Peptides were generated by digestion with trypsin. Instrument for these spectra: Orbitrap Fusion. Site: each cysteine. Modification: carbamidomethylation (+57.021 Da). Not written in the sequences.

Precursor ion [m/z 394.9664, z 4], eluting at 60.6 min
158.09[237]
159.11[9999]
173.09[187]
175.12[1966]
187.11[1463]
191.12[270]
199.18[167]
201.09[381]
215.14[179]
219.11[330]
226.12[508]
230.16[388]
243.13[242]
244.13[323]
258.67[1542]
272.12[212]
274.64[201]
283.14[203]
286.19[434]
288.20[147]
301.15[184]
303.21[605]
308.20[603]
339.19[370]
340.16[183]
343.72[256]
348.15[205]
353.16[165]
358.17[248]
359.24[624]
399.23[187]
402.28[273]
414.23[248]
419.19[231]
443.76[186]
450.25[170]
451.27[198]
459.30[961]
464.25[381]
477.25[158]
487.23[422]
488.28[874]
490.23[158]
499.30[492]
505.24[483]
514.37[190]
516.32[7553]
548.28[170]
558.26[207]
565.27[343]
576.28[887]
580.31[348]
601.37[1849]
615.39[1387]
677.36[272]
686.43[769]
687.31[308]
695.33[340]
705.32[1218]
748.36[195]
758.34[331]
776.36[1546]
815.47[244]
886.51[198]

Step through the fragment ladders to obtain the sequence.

Precursor (4+) at m/z 394.9664: neutral mass 1575.836 Da.

From a start of water plus a proton (19.018), the y ions read from the C-terminal end:
y1 175.12: +156.10 = R
y2 303.21: +128.09 = K
y3 402.28: +99.07 = V
y4 459.30: +57.02 = G
y5 516.32: +57.02 = G
y6 615.39: +99.07 = V
y7 686.43: +71.04 = A
y8 815.47: +129.04 = E
y9 886.51: +71.04 = A
From the last y ion to the intact peptide (MH+): 690.33 = a gap of unknown composition

b ladder, read from the N-terminal end, beginning with a proton (1.007):
b2 187.11: +186.10 = perhaps S + V (order unknown)
b3 244.13: +57.02 = G
b4 301.15: +57.02 = G

Joining the ladders at b 301.15 and y 886.51: 390.19 = a gap of unknown composition

Partial sequence: [186.10 Da]GG[390.19 Da]AEAVGGVKR.

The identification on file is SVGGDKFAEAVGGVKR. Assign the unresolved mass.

186.10 Da is SV, whose residues add up to 186.100.
390.19 Da is DKF, whose residues add up to 390.190.
Peptide mass: 1575.837 Da (calculated).

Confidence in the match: 0.99
Interpreted peaks: y1 = 175.12; y2 = 303.21; y3 = 402.28; y4 = 459.30; y4 2+ = 230.16; y5 = 516.32; y5 2+ = 258.67; y6 = 615.39; y6 2+ = 308.20; y7 = 686.43; y7 2+ = 343.72; y8 = 815.47; y9 = 886.51; y9 2+ = 443.76; y14 3+ = 464.25; b2 = 187.11; b3 = 244.13; b4 = 301.15; y1-NH3 = 158.09; y2-NH3 = 286.19; y5-NH3 = 499.30; y8-H2O 2+ = 399.23; b3-H2O = 226.12; b4-H2O = 283.14; a2 = 159.11; int(AE-CO) = 173.09; int(FA-CO) = 191.12; int(AE) = 201.09; int(FA) = 219.11; int(AEA) = 272.12; int(FAE) = 348.15; int(GGDK) = 358.17; int(FAEA) = 419.19